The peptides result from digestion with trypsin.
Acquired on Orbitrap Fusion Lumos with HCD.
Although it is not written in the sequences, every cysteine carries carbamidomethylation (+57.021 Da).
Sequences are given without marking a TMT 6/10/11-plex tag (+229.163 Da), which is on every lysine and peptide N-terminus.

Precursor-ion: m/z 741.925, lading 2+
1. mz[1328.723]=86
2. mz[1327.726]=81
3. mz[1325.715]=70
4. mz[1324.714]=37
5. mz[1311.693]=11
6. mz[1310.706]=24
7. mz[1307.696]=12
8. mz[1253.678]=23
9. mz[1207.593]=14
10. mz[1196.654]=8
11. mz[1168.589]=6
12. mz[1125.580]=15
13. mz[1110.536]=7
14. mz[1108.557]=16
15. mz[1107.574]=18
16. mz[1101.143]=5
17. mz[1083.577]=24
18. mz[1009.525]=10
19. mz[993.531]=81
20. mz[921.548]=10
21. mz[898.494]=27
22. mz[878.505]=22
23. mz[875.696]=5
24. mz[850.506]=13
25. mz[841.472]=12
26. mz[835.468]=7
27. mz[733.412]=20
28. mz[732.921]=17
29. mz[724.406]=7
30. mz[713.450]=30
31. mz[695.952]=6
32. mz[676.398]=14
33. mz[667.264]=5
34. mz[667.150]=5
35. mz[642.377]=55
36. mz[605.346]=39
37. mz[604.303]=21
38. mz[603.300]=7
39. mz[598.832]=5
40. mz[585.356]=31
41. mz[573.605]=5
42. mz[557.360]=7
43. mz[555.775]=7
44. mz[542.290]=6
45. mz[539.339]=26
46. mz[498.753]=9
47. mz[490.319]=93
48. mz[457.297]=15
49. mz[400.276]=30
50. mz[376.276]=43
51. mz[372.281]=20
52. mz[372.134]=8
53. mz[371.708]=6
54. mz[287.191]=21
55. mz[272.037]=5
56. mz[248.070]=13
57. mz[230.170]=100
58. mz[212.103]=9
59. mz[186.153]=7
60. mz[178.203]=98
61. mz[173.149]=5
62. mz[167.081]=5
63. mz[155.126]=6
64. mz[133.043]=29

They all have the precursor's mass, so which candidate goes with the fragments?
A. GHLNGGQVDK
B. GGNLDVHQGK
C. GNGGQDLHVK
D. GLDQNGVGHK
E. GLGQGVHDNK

E; GLGQGVHDNK. Ion matches (b and y): 5 for A, 5 for B, 5 for C, 8 for D and 17 for E.

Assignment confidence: 0.99
Peaks accounted for: tag ion at 230.170, b1 at 287.191, a2 at 372.281, y1 at 376.276, b2 at 400.276, b3 at 457.297, y2 at 490.319, y8++ at 542.290, a4 at 557.360, b4 at 585.356, y9++ at 598.832, y3 at 605.346, b5 at 642.377, p-H2O++ at 732.921, p-NH3++ at 733.412, y5 at 841.472, a7 at 850.506, b7 at 878.505, y6 at 898.494, b8 at 993.531, y7-NH3 at 1009.525, y8 at 1083.577, b9 at 1107.574, y9 at 1196.654